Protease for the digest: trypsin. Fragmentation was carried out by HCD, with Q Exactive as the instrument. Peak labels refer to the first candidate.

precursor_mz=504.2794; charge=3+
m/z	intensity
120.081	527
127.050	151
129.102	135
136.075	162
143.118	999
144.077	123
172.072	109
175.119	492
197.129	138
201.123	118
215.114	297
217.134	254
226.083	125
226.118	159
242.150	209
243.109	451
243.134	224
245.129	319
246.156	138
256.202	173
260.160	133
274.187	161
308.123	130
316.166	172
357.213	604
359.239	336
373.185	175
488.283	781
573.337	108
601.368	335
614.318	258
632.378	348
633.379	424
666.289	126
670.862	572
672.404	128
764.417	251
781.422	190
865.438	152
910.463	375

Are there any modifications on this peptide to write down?
Yes. The peptide carries the following: carbamidomethylation on the N-terminus.

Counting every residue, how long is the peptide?
It has 12 residues.

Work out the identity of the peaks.
y1+ +R at 175.119, y2+ +A at 246.156, y3+ +L at 359.239, y4+ +E at 488.283, y5+ +I at 601.368, y10++ at 614.318, y11++ +L at 670.862, b6+ at 781.422, b7+ +E at 910.463, a1+ at 143.118, a2+ at 256.202, EI internal at 243.134

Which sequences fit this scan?
(cam)-LLRPDEEIELAR
Reliability: 85%
Other possibilities: something unlisted (prob. 15%)